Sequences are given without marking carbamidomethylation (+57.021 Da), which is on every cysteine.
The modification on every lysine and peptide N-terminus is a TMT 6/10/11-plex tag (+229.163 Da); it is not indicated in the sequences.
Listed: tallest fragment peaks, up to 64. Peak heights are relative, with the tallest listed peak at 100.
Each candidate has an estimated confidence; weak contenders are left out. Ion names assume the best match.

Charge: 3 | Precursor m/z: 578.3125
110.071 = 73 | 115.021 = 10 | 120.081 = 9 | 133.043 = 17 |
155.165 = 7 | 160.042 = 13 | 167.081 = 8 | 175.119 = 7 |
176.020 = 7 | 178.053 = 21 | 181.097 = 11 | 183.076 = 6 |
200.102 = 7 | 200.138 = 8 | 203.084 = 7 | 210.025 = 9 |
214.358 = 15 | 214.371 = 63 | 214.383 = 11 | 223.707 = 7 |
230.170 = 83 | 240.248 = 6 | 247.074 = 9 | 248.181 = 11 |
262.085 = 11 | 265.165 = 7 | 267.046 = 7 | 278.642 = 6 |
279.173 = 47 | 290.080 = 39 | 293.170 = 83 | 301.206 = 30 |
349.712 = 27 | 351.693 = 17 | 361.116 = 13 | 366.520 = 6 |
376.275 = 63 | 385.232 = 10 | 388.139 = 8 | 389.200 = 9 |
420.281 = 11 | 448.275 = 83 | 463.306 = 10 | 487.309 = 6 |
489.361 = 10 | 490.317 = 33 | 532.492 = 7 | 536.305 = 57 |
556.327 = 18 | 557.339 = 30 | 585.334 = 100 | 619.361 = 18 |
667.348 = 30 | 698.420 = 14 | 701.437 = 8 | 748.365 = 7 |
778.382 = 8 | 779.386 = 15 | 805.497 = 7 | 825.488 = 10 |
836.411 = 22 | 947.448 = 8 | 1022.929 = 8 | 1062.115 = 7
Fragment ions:
376.275: y1
490.317: y2
619.361: y3
779.386: y4
836.411: y5
301.206: b1
448.275: b2
585.334: b3
293.170: b3++
698.420: b4
349.712: b4++
385.232: b5++
947.448: y6-NH3
420.281: a2
557.339: a3
200.102: internal AQ
262.085: internal CE-CO
290.080: internal CE
110.071: H immonium
120.081: F immonium
133.043: C(cam) immonium
230.170: whole tag
Assignment: AFHLAQGCENK (0.99)
Mods: only the fixed ones | Monoisotopic mass: 1731.9132 Da | Share of listed intensity explained: 59% | Bonds covered: 10 of 10 | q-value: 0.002 | Precursor neutral mass: 1731.916 Da | Cleavage: one end was not made by the enzyme | Order not shown by the fragments: none

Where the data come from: For digestion, trypsin was used.